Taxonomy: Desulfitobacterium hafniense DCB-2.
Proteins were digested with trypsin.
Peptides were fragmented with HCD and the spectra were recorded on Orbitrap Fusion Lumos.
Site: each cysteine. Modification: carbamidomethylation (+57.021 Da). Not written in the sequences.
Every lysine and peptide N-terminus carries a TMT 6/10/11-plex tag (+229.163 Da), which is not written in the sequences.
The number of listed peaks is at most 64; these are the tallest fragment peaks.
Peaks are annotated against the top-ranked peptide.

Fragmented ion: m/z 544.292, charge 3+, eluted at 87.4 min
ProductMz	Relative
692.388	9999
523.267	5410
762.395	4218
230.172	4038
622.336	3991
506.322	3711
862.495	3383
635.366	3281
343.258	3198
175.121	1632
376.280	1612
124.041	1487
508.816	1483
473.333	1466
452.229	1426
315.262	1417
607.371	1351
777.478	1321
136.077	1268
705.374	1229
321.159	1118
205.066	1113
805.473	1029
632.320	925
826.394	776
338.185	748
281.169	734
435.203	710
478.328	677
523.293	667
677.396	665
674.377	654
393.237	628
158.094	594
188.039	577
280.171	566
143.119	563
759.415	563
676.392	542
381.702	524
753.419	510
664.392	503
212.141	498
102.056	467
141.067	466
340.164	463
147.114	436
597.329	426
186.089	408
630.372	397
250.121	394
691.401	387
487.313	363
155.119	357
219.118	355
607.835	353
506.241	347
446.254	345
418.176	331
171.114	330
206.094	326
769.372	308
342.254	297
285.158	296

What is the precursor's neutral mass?
1629.854 Da, where the mass equals 3 times (m/z − 1.00728).

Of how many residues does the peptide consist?
12 amino acid residues.

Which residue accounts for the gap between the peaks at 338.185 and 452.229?
The step is 114.044; asparagine (N) has residue mass 114.043 and matches it.

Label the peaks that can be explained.
- y(1)+ +R, 175.121
- y(2)+ +Y, 338.185
- y(3)+ +N, 452.229
- y(4)+ +A, 523.267
- y(5)+ +V, 622.336
- y(6)+ +M[Oxidation], 769.372
- y(7)+ +G, 826.394
- b(1)+ +L, 343.258
- b(2)+ +Y, 506.322
- b(3)+ +Q[Deamidated], 635.366
- b(4)+ +G, 692.388
- b(5)+ +I, 805.473
- b(6)+ +G, 862.495
- y(1)-NH3+, 158.094
- y(2)-NH3+, 321.159
- y(3)-NH3+, 435.203
- y(4)-NH3+, 506.241
- y(6)-CH4SO+, 705.374
- y(7)-CH4SO+, 762.395
- b(4)-H2O+, 674.377
- a(1)+, 315.262
- a(2)+, 478.328
- a(3)+, 607.371
- a(4)+, 664.392
- a(5)+, 777.478
- GI-CO internal, 143.119
- GI internal, 171.114
- AN internal, 186.089
- GM[Oxidation] internal, 205.066
- VAN internal, 285.158
- imm(Y), 136.077
- cleaved tag, 230.172

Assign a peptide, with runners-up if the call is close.
- LYQ[Deamidated]GIGM[Oxidation]VANYR (99%)

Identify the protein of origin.
Peptidoglycan-binding LysM (Dhaf_2242, B8FSR2), residues 141 to 152.

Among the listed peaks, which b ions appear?
b1, b2, b3, b4, b5 and b6.

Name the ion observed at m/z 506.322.
Ion: b(2)+. m/z: 506.322. Corresponds to the first 2 residues (LY), charge 1+.

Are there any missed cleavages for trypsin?
No missed cleavages.